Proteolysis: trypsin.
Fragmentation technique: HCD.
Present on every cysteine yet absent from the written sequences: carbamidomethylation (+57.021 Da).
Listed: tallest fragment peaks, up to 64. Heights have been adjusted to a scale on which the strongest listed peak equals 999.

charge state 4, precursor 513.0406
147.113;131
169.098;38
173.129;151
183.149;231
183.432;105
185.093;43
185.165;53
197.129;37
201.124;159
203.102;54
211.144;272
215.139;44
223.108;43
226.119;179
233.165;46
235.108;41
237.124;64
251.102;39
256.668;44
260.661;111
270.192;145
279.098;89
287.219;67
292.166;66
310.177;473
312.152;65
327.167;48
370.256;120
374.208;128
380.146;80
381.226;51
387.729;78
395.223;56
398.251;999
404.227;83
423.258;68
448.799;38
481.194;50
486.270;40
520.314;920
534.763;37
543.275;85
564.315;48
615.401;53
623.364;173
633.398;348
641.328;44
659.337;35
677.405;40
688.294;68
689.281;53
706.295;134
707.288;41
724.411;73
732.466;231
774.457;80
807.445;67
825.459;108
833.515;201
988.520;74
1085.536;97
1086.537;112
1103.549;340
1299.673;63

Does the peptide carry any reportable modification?
No, nothing to report.

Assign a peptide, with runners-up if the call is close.
1) RLQPQTTYDITVLPIYK, 0.99

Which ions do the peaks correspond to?
| m/z | ion |
|---|---|
| 147.113 | y1 |
| 173.129 | internal-TV-28 |
| 183.149 | internal-LP-28 |
| 185.093 | internal-TT-18 |
| 197.129 | internal-IT-18 |
| 201.124 | internal-TV |
| 203.102 | internal-TT |
| 211.144 | internal-LP |
| 215.139 | internal-IT |
| 226.119 | internal-QP |
| 251.102 | internal-YD-28 |
| 260.661 | y4^2+ |
| 270.192 | b2 |
| 279.098 | internal-YD |
| 292.166 | y2-18 |
| 310.177 | y2 |
| 327.167 | internal-PQT |
| 370.256 | a3 |
| 374.208 | internal-PIY |
| 380.146 | internal-TYD |
| 381.226 | b3-17 |
| 398.251 | b3 |
| 404.227 | b7-18^2+ |
| 423.258 | y3 |
| 481.194 | internal-TTYD |
| 520.314 | y4 |
| 543.275 | b9-18^2+ |
| 623.364 | b5 |
| 633.398 | y5 |
| 724.411 | b6 |
| 732.466 | y6 |
| 807.445 | b7-18 |
| 825.459 | b7 |
| 833.515 | y7 |
| 988.520 | b8 |
| 1085.536 | b9-18 |
| 1086.537 | b9-18 M+1 |
| 1103.549 | b9 |
| 1299.673 | b11-18 |

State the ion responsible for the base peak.
At m/z 398.251 the ion is b3, which denotes the first 3 residues (RLQ), charge 1+.

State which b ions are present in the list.
b2, b3, b5, b6, b7, b8 and b9.

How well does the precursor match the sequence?
Expected m/z 513.0399; deviation +1.3 ppm.

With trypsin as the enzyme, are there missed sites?
It contains 1, located after R1.